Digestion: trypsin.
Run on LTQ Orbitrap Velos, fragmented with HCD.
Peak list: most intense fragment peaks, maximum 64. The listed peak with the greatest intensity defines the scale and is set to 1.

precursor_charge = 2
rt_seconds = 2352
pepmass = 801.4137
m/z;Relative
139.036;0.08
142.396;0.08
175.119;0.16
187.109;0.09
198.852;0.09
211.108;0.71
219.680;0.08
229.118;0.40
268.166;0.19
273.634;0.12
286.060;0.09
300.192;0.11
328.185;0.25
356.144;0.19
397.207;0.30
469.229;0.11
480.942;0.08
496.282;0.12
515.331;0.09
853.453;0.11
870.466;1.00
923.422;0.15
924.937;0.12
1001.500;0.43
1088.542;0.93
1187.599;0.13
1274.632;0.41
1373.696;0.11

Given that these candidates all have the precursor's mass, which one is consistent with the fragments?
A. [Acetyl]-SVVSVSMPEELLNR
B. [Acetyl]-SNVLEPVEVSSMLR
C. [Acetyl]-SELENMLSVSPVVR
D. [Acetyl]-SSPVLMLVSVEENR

Which one? A, [Acetyl]-SVVSVSMPEELLNR.

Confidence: 0.99
Assigned peaks: 175.119: y1 | 515.331: y4 | 870.466: y7 | 1001.500: y8 | 1088.542: y9 | 1187.599: y10 | 1274.632: y11 | 1373.696: y12 | 229.118: b2 | 328.185: b3 | 853.453: y7-NH3 | 211.108: b2-H2O | 397.207: b4-H2O | 496.282: b5-H2O | 300.192: a3 | 187.109: internal-VS | 356.144: internal-PEE | 469.229: internal-PEEL